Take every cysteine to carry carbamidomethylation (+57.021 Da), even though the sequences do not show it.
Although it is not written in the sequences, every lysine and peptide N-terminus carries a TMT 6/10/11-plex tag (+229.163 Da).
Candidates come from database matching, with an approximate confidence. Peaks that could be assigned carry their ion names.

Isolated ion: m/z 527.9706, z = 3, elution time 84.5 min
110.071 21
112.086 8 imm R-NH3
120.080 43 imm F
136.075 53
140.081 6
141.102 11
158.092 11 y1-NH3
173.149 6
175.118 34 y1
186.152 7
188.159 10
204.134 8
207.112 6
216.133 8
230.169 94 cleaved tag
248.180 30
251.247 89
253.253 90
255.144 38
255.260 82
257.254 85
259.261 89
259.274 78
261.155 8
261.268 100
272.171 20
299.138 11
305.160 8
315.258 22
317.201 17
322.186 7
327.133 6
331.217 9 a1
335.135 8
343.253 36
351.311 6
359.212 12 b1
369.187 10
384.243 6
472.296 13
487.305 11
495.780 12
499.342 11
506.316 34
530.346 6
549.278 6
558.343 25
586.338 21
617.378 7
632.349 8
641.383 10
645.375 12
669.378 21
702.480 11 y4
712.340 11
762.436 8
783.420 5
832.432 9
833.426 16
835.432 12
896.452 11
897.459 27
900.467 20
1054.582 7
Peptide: ESATFDGIKR, probability 0.90
Mods: only the fixed ones | Elemental formula: C64[13C]8H118N16[15N]2O21 | Calculated monoisotopic mass: 1580.8928 Da | Matched intensity: 15% | Bonds covered: 3 of 9 | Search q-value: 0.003 | Precursor neutral mass: 1580.890 Da

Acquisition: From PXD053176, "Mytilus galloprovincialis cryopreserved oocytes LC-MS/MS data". The sample was sourced from Mytilus galloprovincialis. Protein cleavage by trypsin. Acquired on LTQ Orbitrap Elite.